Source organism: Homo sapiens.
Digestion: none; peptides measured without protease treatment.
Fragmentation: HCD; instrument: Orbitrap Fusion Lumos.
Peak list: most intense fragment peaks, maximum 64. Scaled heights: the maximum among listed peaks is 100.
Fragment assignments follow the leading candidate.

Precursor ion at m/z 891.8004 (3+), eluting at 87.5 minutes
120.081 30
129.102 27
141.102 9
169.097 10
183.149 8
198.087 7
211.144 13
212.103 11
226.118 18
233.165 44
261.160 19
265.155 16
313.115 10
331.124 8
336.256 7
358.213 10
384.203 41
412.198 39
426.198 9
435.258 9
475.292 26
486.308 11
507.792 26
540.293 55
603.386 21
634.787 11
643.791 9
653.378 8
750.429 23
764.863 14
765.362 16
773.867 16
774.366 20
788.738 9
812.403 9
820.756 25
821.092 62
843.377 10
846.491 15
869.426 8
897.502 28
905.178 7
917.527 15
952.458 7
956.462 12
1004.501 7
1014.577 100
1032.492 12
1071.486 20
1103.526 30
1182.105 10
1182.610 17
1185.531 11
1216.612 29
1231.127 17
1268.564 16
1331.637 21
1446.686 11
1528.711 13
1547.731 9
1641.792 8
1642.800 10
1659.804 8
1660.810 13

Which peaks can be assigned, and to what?
- y2, 265.155
- y4, 475.292
- y5, 603.386
- y7, 846.491
- y8, 917.527
- y9, 1014.577
- y9(2+), 507.792
- b2, 261.160
- b7, 812.403
- b8, 869.426
- b9, 1032.492
- b10, 1103.526
- b11, 1216.612
- b12, 1331.637
- b14(2+), 773.867
- b15, 1659.804
- b14-18, 1528.711
- b14-18(2+), 764.863
- b15-18, 1641.792
- b15-17, 1642.800
- a2, 233.165
- a9, 1004.501
- internal-PA-28, 141.102
- internal-PA, 169.097
- internal-LP-28, 183.149
- internal-LP, 211.144
- internal-PAG, 226.118
- internal-DNT-18, 313.115
- internal-DNT, 331.124
- internal-PLF, 358.213
- internal-PAGW, 412.198
- internal-KPLF, 486.308
- internal-PAGWK, 540.293
- Imm-F, 120.081
- b14-18(2+) M+1, 765.362
- b14(2+) M+1, 774.366
- b15 M+1, 1660.810

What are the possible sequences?
FITAQNHGYALDNTLPAGWKPLFV
Match probability: 99%

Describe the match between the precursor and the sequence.
Theoretical m/z = 891.7990, thus error = +1.6 ppm.